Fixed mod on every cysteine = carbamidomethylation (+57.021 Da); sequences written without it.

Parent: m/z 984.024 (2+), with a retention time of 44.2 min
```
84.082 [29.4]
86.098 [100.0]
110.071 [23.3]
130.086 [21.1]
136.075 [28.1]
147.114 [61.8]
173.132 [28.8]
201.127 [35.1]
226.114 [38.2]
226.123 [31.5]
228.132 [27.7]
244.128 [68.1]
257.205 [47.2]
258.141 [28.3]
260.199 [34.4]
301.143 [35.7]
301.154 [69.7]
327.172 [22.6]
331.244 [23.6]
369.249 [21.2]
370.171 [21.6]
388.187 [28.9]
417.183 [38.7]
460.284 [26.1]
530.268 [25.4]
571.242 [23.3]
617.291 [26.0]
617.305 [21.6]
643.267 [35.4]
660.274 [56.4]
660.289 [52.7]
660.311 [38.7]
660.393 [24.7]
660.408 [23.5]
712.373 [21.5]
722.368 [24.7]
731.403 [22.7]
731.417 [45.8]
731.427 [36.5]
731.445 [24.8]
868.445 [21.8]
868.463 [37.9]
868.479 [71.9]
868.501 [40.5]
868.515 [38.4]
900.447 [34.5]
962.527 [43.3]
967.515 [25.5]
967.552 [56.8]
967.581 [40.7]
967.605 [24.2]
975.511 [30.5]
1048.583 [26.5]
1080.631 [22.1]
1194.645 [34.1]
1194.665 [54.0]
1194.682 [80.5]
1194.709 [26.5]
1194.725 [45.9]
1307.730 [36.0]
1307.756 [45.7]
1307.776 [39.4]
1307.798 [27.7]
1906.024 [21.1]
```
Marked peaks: 147.11 [y1]; 260.20 [y2]; 460.28 [y4]; 660.39 [y6]; 731.43 [y7]; 868.48 [y8]; 967.55 [y9]; 1080.63 [y10]; 1194.68 [y11]; 1307.78 [y12]; 244.13 [b2]; 301.15 [b3]; 388.19 [b4]; 660.29 [b7]; 130.09 [y1-NH3]; 226.12 [b2-H2O]; 370.17 [b4-H2O]; 571.24 [b6-H2O]; 643.27 [b7-NH3]; 975.51 [p-NH3++]; 228.13 [int IN]; 84.08 [imm. K-NH3]; 86.10 [imm. L/I]; 110.07 [imm. H]
Interpretation: (+43.01)-SLGSSNAINIVHATVEALK
How sure: probable, 90%
Other possibilities: nothing close
Mods: carbamylation on the N-terminus
Elemental formula: C84H143N25O29
Calculated monoisotopic mass: 1966.0484 Da
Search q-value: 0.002
From protein: Small ribosomal subunit protein uS5 (rpsE, A0A423V2L3)
Position in protein: 150-168
Order not fixed by the main ion series: S1-L2, S5-A7, T14-V15, E16-A17

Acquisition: Organism: Streptomyces globisporus. The sample: material: mycelium; setting: rhizosphere isolate of wild medicinal plants; medium: ISP-4 broth; time: 3 days growth; extract: intracellular proteins, tryptic digest. The enzyme used for digestion was trypsin. Instrument: TripleTOF 5600.